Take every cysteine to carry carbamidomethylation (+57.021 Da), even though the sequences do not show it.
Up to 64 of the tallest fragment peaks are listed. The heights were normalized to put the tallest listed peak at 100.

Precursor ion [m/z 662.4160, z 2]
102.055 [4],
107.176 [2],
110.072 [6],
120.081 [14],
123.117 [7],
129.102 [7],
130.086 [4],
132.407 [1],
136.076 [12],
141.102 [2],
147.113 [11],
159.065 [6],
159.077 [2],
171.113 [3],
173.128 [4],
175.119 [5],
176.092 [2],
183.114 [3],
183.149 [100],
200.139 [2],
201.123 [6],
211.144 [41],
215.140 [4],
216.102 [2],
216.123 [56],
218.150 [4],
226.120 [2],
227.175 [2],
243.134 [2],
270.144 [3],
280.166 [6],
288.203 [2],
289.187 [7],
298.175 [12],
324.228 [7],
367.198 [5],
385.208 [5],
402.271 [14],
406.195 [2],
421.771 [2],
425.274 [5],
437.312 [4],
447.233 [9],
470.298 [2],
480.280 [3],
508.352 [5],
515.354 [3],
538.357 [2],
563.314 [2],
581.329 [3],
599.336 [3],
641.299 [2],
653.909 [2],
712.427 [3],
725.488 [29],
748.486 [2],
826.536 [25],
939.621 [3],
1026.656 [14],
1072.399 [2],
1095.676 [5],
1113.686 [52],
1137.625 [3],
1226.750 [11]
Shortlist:
1) PLSSLTPLIIAAK	50%
2) PLSSLTPLILAAK	50%
Mass alone cannot separate the I and L versions.
Neutral mass: 1322.817 Da
Fragment assignments (best match):
102.055 [4] [unknown],
107.176 [2] [unknown],
110.072 [6] [unknown],
120.081 [14] [unknown],
123.117 [7] [unknown],
129.102 [7] [y1-H2O+],
130.086 [4] [y1-NH3+],
132.407 [1] [unknown],
136.076 [12] [unknown],
141.102 [2] [unknown],
147.113 [11] [y1+],
159.065 [6] [unknown],
159.077 [2] [unknown],
171.113 [3] [unknown],
173.128 [4] [unknown],
175.119 [5] [unknown],
176.092 [2] [unknown],
183.114 [3] [unknown],
183.149 [100] [a2+],
200.139 [2] [y2-H2O+],
201.123 [6] [y2-NH3+],
211.144 [41] [b2+],
215.140 [4] [int(LT)],
216.102 [2] [unknown],
216.123 [56] [unknown],
218.150 [4] [y2+],
226.120 [2] [unknown],
227.175 [2] [int(LI)],
243.134 [2] [unknown],
270.144 [3] [unknown],
280.166 [6] [b3-H2O+],
288.203 [2] [unknown],
289.187 [7] [y3+],
298.175 [12] [b3+],
324.228 [7] [int(PLI)],
367.198 [5] [b4-H2O+],
385.208 [5] [b4+],
402.271 [14] [y4+],
406.195 [2] [unknown],
421.771 [2] [unknown],
425.274 [5] [int(LTPL)],
437.312 [4] [int(PLII)],
447.233 [9] [unknown],
470.298 [2] [unknown],
480.280 [3] [b5-H2O+],
508.352 [5] [int(PLIIA)],
515.354 [3] [y5+],
538.357 [2] [unknown],
563.314 [2] [unknown],
581.329 [3] [b6-H2O+],
599.336 [3] [b6+],
641.299 [2] [unknown],
653.909 [2] [precursor-NH3++],
712.427 [3] [unknown],
725.488 [29] [y7+],
748.486 [2] [unknown],
826.536 [25] [y8+],
939.621 [3] [y9+],
1026.656 [14] [y10+],
1072.399 [2] [unknown],
1095.676 [5] [y11-H2O+],
1113.686 [52] [y11+],
1137.625 [3] [unknown],
1226.750 [11] [unknown]

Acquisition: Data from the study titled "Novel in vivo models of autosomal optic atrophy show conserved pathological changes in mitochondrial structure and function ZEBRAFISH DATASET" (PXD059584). Sample organism: Danio rerio. Conditions of this sample: material: larval heads. The digesting enzyme was trypsin. The data come from Q Exactive. Fragments with a clear isotope pattern were recalculated as singly charged ions.